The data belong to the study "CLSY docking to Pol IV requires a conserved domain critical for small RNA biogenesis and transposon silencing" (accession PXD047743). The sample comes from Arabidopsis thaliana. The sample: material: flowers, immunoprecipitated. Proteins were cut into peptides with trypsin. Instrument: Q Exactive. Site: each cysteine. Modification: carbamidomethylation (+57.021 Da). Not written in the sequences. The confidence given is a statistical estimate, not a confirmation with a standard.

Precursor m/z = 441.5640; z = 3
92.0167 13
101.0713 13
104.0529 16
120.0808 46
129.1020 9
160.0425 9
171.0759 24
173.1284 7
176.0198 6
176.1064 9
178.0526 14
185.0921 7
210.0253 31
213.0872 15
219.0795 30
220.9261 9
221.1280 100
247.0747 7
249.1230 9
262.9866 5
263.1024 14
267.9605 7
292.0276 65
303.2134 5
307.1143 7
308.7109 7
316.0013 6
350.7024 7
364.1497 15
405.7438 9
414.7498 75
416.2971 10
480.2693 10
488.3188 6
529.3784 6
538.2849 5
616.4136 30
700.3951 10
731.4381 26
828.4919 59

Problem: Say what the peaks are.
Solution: 303.2134 -> y2 +RK | 416.2971 -> y3 +I | 529.3784 -> y4 +L | 616.4136 -> y5 +S | 308.7109 -> y5 2+ | 731.4381 -> y6 +D | 828.4919 -> y7 +P | 414.7498 -> y7 2+ | 480.2693 -> y8 2+ +M | 249.1230 -> b2 +TF | 364.1497 -> b3 +D | 129.1020 -> y1-H2O | 405.7438 -> y7-H2O 2+ | 221.1280 -> a2 | 185.0921 -> PD-CO internal | 213.0872 -> PD internal | 219.0795 -> DM-CO internal | 247.0747 -> DM internal | 263.1024 -> FD internal | 104.0529 -> immonium M | 120.0808 -> immonium F

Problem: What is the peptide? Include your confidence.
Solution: TFDMPDSLIRK
Conf.: 99%

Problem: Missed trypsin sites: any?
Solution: Missed sites: 1, after R10.

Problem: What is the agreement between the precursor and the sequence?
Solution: Error in ppm: +0.1 (calculated m/z 441.5640).

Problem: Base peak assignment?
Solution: What appears at m/z 221.1280 is a2, namely the first 2 residues (TF), charge 1+, minus CO.